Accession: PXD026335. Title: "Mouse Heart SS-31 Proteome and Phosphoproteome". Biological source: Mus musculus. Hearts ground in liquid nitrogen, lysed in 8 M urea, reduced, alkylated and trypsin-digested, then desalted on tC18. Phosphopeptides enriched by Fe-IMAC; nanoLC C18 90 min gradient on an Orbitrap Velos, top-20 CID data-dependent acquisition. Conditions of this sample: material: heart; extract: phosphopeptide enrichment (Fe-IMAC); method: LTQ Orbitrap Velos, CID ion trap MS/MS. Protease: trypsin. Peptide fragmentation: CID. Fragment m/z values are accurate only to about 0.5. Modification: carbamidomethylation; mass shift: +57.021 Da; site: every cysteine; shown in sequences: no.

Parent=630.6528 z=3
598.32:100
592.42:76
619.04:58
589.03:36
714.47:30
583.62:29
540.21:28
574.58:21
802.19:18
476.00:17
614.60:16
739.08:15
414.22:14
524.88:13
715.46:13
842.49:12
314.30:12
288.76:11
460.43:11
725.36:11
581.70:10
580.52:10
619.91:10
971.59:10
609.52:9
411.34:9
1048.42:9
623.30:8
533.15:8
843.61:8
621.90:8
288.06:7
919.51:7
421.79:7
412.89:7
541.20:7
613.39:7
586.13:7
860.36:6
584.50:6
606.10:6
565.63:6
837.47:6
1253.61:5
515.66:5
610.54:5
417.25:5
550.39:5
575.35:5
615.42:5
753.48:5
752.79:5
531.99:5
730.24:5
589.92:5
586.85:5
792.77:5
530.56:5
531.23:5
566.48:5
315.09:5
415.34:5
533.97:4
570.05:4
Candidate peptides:
1. LGSRPS(ph)IQEQSPLELR	0.90
2. LGS(ph)RPSIQEQSPLELR	0.05
Localization is not certain.
Molecular formula: C77H133N24O29P; Calculated mass: 1888.9408 Da; Error: -2.2 ppm; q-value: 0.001; Order taken from the database: L1-G2, S3-R4, P5-I7, P12-L13, L15-R16
Fragment matches for the first candidate: 314.30: y5^2; 411.34: b8-H3PO4^2; 414.22: b4; 415.34: b4+i; 417.25: y3; 460.43: b8^2; 476.00: b9-H3PO4^2; 524.88: b9^2; 550.39: y9^2; 583.62: b11-H3PO4^2; 589.03: b10^2; 598.32: precursor-H3PO4^3; 609.52: y5-H2O; 623.30: b11-H2O^2; 714.47: y6; 715.46: y6+i; 739.08: y12^2; 752.79: b14-H3PO4^2; 802.19: b14^2; 842.49: y7; 843.61: y7+i; 860.36: y14^2; 919.51: b8; 971.59: y8; 1048.42: b9